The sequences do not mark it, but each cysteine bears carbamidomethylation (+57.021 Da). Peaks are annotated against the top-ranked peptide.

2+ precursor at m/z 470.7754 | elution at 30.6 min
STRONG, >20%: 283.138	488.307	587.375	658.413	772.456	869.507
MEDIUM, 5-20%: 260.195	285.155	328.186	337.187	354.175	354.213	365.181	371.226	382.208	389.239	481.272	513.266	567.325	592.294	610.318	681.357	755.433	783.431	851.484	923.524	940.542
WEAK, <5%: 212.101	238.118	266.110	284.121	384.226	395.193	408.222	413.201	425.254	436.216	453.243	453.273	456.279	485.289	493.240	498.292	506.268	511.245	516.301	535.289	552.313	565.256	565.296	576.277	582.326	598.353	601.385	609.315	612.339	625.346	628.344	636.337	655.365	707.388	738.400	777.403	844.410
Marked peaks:
y2 +LK 260.195
y3 +E 389.239
y4 +V 488.307
b3 +LNG 285.155
b5 +AP 453.243
b6 +V 552.313
b7 +E 681.357
y3-H2O 371.226
b5-NH3 436.216
b6-NH3 535.289
p 940.542
Top hit: LNGAPVELK
Conf.: more likely than not
Also possible: nothing close

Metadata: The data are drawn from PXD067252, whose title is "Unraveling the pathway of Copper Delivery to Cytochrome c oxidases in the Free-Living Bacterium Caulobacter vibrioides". Organism of origin: Caulobacter vibrioides NA1000. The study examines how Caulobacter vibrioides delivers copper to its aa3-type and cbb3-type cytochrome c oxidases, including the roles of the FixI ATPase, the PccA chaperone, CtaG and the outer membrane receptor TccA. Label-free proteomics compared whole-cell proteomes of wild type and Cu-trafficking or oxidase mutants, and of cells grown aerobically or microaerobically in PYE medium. Sample details: strain: NA1000; material: whole cells. Protease for the digest: trypsin. Measured on timsTOF Pro.